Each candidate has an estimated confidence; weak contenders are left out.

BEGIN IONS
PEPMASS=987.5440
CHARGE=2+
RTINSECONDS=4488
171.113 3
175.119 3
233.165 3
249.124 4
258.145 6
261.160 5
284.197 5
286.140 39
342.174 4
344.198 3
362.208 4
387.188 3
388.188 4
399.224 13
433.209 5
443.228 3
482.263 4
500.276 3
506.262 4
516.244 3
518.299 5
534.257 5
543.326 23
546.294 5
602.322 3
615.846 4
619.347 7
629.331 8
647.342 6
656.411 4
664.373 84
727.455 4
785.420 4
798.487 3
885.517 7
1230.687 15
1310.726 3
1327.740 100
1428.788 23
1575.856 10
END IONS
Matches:
1) DGILFTPPFTSAALPGITR | firm
Mods: none
Calculated monoisotopic mass: 1973.0622 Da
Explained intensity: 90%
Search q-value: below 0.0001
Source protein: Branched-chain-amino-acid aminotransferase (ilvE, A0A6L9JM50)
Location: 204-222
Organism: Photorhabdus laumondii
Precursor neutral mass: 1973.073 Da
Stretches of unproven order: D1-I3, P8-T10, P15-T18
Assignments: int. GI = 171.113, y1 = 175.119, int. LF-CO = 233.165, int. FT = 249.124, a3 = 258.145, int. LF = 261.160, int. GIL = 284.197, b3 = 286.140, int. LFT-H2O = 344.198, int. LFT = 362.208, b4 = 399.224, int. PFTS = 433.209, int. FTPP = 443.228, a5 = 518.299, y5 = 543.326, b5 = 546.294, y12 2+ = 615.846, a6 = 619.347, b6-H2O = 629.331, b6 = 647.342, y6 = 656.411, y13 2+ = 664.373, y8 = 798.487, y9 = 885.517, y12 = 1230.687, y13 = 1327.740, y14 = 1428.788, y15 = 1575.856

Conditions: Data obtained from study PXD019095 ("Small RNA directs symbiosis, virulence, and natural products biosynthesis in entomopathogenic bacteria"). The sample is from Photorhabdus laumondii. Protease for the digest: trypsin. Data were collected on Q Exactive.